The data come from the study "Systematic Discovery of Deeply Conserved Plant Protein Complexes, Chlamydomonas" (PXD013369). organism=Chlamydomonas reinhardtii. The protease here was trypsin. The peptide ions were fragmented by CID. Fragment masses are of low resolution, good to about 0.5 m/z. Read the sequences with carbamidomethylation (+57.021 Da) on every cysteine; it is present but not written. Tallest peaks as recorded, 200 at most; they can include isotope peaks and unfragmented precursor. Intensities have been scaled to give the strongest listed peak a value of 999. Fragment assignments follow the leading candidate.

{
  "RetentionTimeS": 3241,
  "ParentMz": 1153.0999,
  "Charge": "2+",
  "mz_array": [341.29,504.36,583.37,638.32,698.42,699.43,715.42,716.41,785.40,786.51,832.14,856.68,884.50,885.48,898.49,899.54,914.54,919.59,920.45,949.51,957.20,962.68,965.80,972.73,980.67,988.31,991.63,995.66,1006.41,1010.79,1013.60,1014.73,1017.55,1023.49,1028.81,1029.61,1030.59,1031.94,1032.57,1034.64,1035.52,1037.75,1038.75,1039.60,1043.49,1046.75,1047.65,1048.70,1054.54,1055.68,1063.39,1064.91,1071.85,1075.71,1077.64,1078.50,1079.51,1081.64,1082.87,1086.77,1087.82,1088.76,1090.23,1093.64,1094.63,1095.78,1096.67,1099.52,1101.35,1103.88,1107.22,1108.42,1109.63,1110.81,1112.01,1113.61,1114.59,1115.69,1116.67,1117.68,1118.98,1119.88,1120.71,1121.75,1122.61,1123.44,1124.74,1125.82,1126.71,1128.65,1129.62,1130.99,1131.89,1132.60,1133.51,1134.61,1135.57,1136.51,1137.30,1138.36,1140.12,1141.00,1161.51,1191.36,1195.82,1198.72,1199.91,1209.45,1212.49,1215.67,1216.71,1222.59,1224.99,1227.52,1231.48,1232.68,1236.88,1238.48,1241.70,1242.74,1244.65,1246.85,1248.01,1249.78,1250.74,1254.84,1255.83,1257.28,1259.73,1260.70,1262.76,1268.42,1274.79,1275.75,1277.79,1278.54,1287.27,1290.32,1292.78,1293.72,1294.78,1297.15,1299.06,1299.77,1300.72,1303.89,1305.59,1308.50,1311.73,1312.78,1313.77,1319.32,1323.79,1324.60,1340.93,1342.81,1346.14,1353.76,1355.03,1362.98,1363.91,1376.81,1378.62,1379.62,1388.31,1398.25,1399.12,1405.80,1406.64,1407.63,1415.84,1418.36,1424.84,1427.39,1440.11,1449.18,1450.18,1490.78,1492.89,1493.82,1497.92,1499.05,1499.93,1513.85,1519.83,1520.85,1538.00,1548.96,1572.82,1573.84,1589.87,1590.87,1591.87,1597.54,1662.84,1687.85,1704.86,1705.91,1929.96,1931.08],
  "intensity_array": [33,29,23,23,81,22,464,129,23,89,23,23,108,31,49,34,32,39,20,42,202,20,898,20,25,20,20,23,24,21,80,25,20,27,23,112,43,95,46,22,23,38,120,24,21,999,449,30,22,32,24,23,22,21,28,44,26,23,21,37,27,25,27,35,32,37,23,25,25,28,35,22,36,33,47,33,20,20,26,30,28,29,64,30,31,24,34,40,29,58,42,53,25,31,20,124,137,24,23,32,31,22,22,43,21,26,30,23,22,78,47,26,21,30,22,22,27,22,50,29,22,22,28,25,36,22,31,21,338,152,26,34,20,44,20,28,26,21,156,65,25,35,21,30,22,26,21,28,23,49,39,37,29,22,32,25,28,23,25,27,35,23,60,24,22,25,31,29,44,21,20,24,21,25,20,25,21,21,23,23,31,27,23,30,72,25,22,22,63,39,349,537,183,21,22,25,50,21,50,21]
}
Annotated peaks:
y6	715.42
y7	786.51
y8	949.51
y9	1046.75
y11	1292.78
y12	1405.80
y13	1492.89
y14	1589.87
y17++	965.80
b6	716.41
b9	1013.60
b11	1259.73
b13	1519.83
b14	1590.87
y9-NH3	1029.61
y10-NH3	1128.65
b5-H2O	583.37
b9-H2O	995.66
b11-H2O	1241.70
b6-H2O or y6-NH3	698.42
b9 13C	1014.73
y9-NH3 13C	1030.59
y9 13C	1047.65
y10-NH3 13C	1129.62
b11 13C	1260.70
y11 13C	1293.72
y13 13C	1493.82
b13 13C	1520.85
b14 13C	1591.87
Assignment: VLYPQDPSIFVPYAPPKPYN
Probability correct: 99%
Competing matches: none
Modifications: none | Formula: C113H161N23O29 | Theoretical neutral mass: 2304.1831 Da | Precursor mass error: +0.9 ppm | Share of listed intensity explained: 50% | Cleavages seen: 9 of 19 | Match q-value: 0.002 | From protein: 4Fe-4S ferredoxin-type domain-containing protein (CHLRE_03g204450v5, A0A2K3DZ46) | Location: 851-870 | Measured neutral mass: 2304.185 Da